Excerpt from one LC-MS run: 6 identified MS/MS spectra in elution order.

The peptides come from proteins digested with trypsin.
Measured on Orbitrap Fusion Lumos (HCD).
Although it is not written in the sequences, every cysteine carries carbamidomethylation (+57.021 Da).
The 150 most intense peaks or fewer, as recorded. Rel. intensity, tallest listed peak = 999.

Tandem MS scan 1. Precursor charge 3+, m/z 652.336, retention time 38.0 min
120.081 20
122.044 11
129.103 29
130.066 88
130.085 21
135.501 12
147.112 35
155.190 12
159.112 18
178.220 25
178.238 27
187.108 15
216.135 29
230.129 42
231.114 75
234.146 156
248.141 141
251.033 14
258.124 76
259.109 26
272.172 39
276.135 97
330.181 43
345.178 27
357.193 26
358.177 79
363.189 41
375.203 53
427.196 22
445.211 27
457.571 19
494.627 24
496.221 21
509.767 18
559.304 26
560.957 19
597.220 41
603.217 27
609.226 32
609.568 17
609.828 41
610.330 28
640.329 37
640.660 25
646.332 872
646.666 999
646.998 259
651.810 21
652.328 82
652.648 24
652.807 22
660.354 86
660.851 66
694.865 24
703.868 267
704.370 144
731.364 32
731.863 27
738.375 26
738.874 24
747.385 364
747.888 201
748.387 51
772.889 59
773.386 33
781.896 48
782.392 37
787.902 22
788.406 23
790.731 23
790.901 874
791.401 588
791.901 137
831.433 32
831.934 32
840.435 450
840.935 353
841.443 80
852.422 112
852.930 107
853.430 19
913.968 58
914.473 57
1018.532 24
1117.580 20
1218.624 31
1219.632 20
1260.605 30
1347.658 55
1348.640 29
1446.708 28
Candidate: QFVSSSTTVNRGGSAIESK
Probability correct: 99%
Not ruled out: nothing close
Modifications: none
Molecular formula: C81H135N25O31
Theoretical neutral mass: 1953.9756 Da
Bond coverage: 12 of 18
Order not shown by the fragments: N10-I16
Assignments: precursor-H2O^3 13C 646.666 | y16^2 790.901 | precursor-H2O^3 646.332 | y16^2 13C 791.401 | y17^2 840.435 | y15^2 747.385 | y17^2 13C 840.935 | y14^2 703.868 | precursor-H2O^3 13C2 646.998 | y15^2 13C 747.888 | y2 234.146 | y14^2 13C 704.370 | a2 248.141 | y16^2 13C2 791.901 | b17-H2O^2 852.422 | b17-H2O^2 13C 852.930 | b2 276.135 | y13^2 660.354 | y17^2 13C2 841.443 | b3-NH3 358.177 | b2-H2O 258.124 | y13^2 13C 660.851 | y18^2 913.968 | y18^2 13C 914.473 | b3 375.203 | y15^2 13C2 748.387 | y16-H2O^2 781.896 | y4-NH3^2 230.129 | y3 363.189 | y12^2 609.828 | y16-H2O^2 13C 782.392 | y1 147.112 | y17-H2O^2 13C 831.934 | y8-NH3 731.364 | y17-H2O^2 831.433 | y1-H2O 129.103 | y2-H2O 216.135 | y12^2 13C 610.330 | y3-H2O 345.178 | b4-NH3 445.211 | y11^2 559.304 | b2-NH3 259.109 | y15-H2O^2 738.375 | b3-H2O 357.193 | y15-H2O^2 13C 738.874 | y14-H2O^2 694.865 | y10 1018.532 | b16-H2O^2 13C 788.406 | b16-H2O^2 787.902 | y1-NH3 130.085 | immonium F 120.081 | b17-H2O^2 13C2 853.430 | y10^2 509.767 | internal VS-CO 159.112 | internal VS 187.108

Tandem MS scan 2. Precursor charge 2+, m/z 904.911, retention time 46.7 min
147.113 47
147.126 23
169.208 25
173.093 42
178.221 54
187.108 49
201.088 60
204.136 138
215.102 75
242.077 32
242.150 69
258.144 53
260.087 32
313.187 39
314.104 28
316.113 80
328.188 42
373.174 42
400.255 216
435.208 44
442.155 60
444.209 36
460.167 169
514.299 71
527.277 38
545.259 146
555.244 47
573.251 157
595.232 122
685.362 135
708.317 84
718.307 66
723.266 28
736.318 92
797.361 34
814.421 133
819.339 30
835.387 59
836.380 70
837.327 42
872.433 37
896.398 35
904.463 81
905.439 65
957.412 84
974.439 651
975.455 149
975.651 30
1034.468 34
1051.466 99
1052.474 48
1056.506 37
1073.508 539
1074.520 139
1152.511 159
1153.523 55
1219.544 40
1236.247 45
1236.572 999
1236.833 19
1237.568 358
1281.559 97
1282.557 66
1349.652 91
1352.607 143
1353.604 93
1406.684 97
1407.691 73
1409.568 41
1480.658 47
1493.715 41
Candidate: AEDSGIYVCEGNNPVGK
Probability correct: 99%
Not ruled out: nothing close
Modifications: only the fixed ones
Molecular formula: C75H117N21O29S
Theoretical neutral mass: 1807.8047 Da
Bond coverage: 13 of 16
Order not shown by the fragments: A1-E2, G11-N12, P14-V15
Assignments: y11 1236.572 | y9 974.439 | y10 1073.508 | y11 13C 1237.568 | y4 400.255 | b5 460.167 | b6 573.251 | a6 545.259 | y10 13C 1074.520 | y2 204.136 | y7 685.362 | y8 814.421 | y13 1406.684 | b7 736.318 | y12 1349.652 | y9-NH3 957.412 | a7 708.317 | b3 316.113 | y13 13C 1407.691 | y5 514.299 | b7-H2O 718.307 | b2 201.088 | b5-H2O 442.155 | b8 835.387 | internal SGI 258.144 | y2-NH3 187.108 | y1 147.113 | b6-H2O 555.244 | a2 173.093 | internal DSGI 373.174 | b13 1409.568 | y14 1493.715 | y11-NH3 1219.544 | precursor-NH3^2 896.398 | internal DSG-H2O 242.077 | internal DSG 260.087

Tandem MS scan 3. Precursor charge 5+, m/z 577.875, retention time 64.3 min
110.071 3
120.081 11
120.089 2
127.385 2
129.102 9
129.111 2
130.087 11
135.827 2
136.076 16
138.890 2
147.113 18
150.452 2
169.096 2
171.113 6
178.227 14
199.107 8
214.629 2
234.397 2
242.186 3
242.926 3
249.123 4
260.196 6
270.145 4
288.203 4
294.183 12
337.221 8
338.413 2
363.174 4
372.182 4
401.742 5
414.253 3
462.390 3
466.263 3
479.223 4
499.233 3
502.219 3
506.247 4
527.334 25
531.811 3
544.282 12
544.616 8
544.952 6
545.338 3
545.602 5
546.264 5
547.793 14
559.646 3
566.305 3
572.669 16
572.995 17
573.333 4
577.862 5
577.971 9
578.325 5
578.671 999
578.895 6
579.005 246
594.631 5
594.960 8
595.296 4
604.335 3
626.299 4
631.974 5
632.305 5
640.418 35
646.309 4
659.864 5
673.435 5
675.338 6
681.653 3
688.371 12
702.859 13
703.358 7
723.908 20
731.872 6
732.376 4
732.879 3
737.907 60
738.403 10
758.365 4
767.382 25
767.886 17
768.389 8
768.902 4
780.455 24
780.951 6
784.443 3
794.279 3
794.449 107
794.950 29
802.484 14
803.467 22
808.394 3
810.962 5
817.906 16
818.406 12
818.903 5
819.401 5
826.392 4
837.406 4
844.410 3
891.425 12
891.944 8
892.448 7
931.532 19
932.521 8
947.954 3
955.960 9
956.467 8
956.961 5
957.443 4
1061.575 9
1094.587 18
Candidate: TPYHFPTMEFTENNDRTVCKEIR
Probability correct: 99%
Not ruled out: nothing close
Modifications: only the fixed ones
Molecular formula: C125H189N35O40S2
Theoretical neutral mass: 2884.3272 Da
Bond coverage: 13 of 22
Order not shown by the fragments: T1-P2, Y3-H4, N13-D15, R16-C19, K20-E21, I22-R23
Assignments: y12^2 767.382 | y4-H2O 527.334 | y12^2 13C 767.886 | immonium Y 136.076 | y13^2 817.906 | y11^2 702.859 | y13^2 13C 818.406 | y14^2 891.425 | immonium F 120.081 | y15^2 955.960 | y8 1061.575 | y14^3 13C 594.960 | b2 199.107 | y12^2 13C2 768.389 | y15^2 13C 956.467 | y11^2 13C 703.358 | a2 171.113 | y13^2 13C2 818.903 | y14^3 594.631 | y15^2 13C2 956.961 | y13^2 13C3 819.401 | y13^3 545.602 | b5 646.309 | b8-H2O 957.443 | b7-H2O 826.392 | y12-H2O^2 758.365 | b6-H2O^2 363.174 | b8-H2O^2 479.223 | y2 288.203 | b6^2 372.182 | y14^3 13C2 595.296 | b4 499.233 | b7 844.410 | y4 545.338 | immonium H 110.071
Likely co-fragmented peptide: RISGLIYEETRGVLK/3 at m/z 578.67, with y1 147.113 | b6 640.418 | y6 673.435 | y7 802.484 | y8 931.532 | b8 932.521 | y9 1094.587

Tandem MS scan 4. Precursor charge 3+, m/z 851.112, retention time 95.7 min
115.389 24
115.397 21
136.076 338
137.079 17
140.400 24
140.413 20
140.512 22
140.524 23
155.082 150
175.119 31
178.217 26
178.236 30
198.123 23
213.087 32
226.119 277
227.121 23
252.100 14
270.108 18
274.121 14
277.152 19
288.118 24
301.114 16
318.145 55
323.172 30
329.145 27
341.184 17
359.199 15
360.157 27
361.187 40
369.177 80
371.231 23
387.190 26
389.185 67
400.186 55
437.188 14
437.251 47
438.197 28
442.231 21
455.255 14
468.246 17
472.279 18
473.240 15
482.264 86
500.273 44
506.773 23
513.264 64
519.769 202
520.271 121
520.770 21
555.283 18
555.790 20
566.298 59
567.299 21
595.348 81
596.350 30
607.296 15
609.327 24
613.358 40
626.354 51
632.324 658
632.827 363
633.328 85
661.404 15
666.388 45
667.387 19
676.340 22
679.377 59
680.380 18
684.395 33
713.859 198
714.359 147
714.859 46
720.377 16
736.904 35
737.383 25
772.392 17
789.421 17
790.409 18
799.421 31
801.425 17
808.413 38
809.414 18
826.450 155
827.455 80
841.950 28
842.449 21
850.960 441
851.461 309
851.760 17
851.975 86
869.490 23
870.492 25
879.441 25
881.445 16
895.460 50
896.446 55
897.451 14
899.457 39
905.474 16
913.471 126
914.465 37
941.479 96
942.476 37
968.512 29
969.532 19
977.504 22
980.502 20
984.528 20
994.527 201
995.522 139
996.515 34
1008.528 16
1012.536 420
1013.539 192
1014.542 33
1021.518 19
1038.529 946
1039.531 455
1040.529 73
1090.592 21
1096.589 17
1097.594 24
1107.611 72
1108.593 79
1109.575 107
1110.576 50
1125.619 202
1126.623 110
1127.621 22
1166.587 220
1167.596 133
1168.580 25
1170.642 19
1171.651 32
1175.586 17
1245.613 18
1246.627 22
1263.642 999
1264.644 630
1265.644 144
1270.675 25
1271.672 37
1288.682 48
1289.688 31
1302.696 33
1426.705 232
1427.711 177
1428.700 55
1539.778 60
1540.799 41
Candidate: EGTVLLADNVIYPGAPDFLEYVR
Probability correct: 99%
Not ruled out: nothing close
Modifications: none
Molecular formula: C118H179N27O36
Theoretical neutral mass: 2550.3006 Da
Bond coverage: 19 of 22
Order not shown by the fragments: E1-T3, Y21-V22
Assignments: y11 1263.642 | y8 1038.529 | y11^2 632.324 | y11 13C 1264.644 | y8 13C 1039.531 | b10 1012.536 | y11^2 13C 632.827 | immonium Y 136.076 | internal PGA 226.119 | y12 1426.705 | y10 1166.587 | b11 1125.619 | y8^2 519.769 | b10-H2O 994.527 | y12^2 713.859 | b10 13C 1013.539 | y12 13C 1427.711 | y6 826.450 | internal PG 155.082 | y12^2 13C 714.359 | y11 13C2 1265.644 | b10-H2O 13C 995.522 | y10 13C 1167.596 | b9 913.471 | y8^2 13C 520.271 | b11 13C 1126.623 | y9 1109.575 | y7 941.479 | b5-H2O 482.264 | y11^2 13C2 633.328 | b6-H2O 595.348 | b4-H2O 369.177 | y6 13C 827.455 | b11-NH3 1108.593 | y8 13C2 1040.529 | b11-H2O 1107.611 | internal YPGA 389.185 | y13 1539.778 | y4 566.298 | y5 679.377 | internal ADNV 400.186 | b9-NH3 896.446 | internal YPG 318.145 | b9-H2O 895.460 | y9 13C 1110.576 | b12 1288.682 | y3 437.251 | y12^2 13C2 714.859 | b7-H2O 666.388 | b5 500.273 | b6 613.358 | b12-H2O 13C 1271.672 | y7 13C 942.476 | b7 684.395 | b10 13C2 1014.542 | internal PD 213.087 | y1 175.119 | b8 799.421 | b12 13C 1289.688 | b6-H2O 13C 596.350 | internal PGAP 323.172 | internal PGAPD 438.197 | internal DNV 329.145 | internal PDF 360.157 | b4 387.190 | b12-H2O 1270.675 | b3 288.118 | internal PGA 13C 227.121 | internal GTVL 371.231 | y11-NH3 1246.627 | b11 13C2 1127.621 | internal DNVI 442.231 | y8^2 13C2 520.770 | y4 13C 567.299 | b7-H2O 13C 667.387 | y9^2 555.283 | y5 13C 680.380 | a5 472.279 | b3-H2O 270.108 | immonium Y 13C 137.079 | internal ADN 301.114 | internal PDFL 473.240 | b9-NH3 13C 897.451

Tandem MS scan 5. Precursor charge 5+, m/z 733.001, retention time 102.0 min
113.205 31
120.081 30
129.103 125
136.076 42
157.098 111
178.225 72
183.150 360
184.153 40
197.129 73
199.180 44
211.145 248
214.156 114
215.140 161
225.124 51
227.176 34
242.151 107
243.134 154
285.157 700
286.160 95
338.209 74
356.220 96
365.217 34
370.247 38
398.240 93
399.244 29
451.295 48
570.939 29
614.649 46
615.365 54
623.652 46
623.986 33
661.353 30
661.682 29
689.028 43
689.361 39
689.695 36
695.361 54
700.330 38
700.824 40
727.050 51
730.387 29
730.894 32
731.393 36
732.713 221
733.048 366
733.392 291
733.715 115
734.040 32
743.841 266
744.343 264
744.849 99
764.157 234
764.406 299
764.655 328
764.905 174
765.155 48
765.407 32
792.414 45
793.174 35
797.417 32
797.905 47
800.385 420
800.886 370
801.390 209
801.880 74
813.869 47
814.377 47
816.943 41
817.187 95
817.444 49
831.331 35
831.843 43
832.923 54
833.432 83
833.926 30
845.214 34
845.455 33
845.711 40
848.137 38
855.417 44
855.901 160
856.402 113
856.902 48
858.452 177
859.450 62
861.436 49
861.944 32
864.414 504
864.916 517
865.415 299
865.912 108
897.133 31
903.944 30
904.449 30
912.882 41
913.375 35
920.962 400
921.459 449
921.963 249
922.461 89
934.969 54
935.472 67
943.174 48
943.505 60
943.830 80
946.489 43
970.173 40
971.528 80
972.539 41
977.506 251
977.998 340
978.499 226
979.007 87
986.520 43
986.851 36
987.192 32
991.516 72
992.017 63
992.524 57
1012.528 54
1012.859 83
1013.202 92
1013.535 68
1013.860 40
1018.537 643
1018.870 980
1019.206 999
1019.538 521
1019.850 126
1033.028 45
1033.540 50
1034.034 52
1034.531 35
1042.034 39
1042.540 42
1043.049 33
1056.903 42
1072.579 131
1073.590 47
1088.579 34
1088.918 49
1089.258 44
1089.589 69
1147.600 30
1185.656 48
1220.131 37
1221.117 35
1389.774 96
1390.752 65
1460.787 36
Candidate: GVQIPLPEGIDFVREVVTNHAGFLTIGADLHFAK
Probability correct: 90%
Not ruled out: nothing close
Modifications: none
Molecular formula: C169H262N44O47
Theoretical neutral mass: 3659.9464 Da
Bond coverage: 15 of 33
Order not shown by the fragments: G1-V2, P5-L6, P7-E8, G9-D11, F12-H20, G22-F23, G27-A28, L30-H31, F32-K34
Assignments: y28^3 13C2 1019.206 | y28^3 13C 1018.870 | b3 285.157 | y28^3 1018.537 | y28^3 13C3 1019.538 | y8 858.452 | y10 1072.579 | a2 129.103 | b2 157.098 | internal IGA 242.151 | y13 1389.774 | b3 13C 286.160 | b4 398.240 | y9 971.528 | y30^3 13C3 1089.589 | y8 13C 859.450 | y26^3 13C 943.505 | y5 615.365 | y30^3 13C 1088.918 | b8-NH3 817.444 | y11 1185.656 | y26^3 943.174 | y10 13C 1073.590 | y30^3 13C2 1089.258 | y9 13C 972.539 | b15-H2O^2 816.943 | y23^3 848.137 | a4 370.247 | y14 1460.787 | y14^2 13C 731.393 | y3 365.217 | y30^3 1088.579 | y14^2 730.894 | immonium F 120.081 | b4 13C 399.244 | y6 730.387

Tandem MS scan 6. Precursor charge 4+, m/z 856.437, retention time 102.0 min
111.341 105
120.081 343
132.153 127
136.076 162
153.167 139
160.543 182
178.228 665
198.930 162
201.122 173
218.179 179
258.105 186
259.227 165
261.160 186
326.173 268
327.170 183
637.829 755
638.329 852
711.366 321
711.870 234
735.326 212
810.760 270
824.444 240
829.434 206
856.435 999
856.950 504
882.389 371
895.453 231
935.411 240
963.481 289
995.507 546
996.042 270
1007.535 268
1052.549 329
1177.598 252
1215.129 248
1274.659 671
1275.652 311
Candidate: LFSEEEFLPLDPTQELIFPPELMTMAEKK
Probability correct: 90%
Not ruled out: nothing close
Modifications: none
Molecular formula: C158H244N32O48S2
Theoretical neutral mass: 3421.7077 Da
Bond coverage: 7 of 28
Order not shown by the fragments: L1-F2, S3-E6, L8-E15, P20-K29
Assignments: precursor^4 856.435 | y11^2 13C 638.329 | y11^2 637.829 | y11 1274.659 | b7 882.389 | immonium F 120.081 | y12^2 711.366 | y11 13C 1275.652 | internal PLD 326.173 | y10 1177.598 | y14^2 824.444 | y12^2 13C 711.870 | b6 735.326 | b2 261.160 | internal PTQ 327.170